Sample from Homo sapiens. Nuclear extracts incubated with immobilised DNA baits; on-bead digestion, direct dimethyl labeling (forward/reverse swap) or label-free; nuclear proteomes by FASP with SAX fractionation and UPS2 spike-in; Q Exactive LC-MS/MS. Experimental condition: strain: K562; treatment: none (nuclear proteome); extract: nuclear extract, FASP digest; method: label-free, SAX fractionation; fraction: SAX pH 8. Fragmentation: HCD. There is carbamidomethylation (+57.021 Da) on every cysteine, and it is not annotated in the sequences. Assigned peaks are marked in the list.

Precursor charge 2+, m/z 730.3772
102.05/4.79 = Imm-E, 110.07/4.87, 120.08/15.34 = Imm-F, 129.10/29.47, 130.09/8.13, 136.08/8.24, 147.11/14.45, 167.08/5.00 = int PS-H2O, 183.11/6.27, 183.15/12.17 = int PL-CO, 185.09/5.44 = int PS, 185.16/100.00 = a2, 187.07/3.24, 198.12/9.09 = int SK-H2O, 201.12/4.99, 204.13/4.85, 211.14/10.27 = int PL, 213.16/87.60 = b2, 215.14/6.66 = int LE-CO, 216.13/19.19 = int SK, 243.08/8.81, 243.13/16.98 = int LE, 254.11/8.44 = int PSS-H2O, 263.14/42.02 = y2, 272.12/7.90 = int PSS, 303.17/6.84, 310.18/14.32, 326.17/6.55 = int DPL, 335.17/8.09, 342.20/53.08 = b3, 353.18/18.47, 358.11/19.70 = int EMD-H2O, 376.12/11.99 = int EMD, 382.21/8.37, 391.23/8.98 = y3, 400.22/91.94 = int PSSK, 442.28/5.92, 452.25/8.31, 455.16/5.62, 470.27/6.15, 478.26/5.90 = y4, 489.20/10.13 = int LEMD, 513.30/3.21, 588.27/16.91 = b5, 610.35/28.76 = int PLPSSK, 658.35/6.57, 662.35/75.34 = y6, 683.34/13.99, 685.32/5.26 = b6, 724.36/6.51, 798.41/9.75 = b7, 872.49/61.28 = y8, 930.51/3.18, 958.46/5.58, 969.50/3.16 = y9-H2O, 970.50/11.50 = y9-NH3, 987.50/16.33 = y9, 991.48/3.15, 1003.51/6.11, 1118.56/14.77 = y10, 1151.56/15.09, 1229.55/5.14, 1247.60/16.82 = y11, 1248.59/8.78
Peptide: VLEMDPLPSSKPF - 99%
Modified residues: none | Matched intensity: 76% | Protein's organism: Homo sapiens | Precursor neutral mass: 1458.740 Da | Order not fixed by the main ion series: V1-L2, P8-S9, P12-F13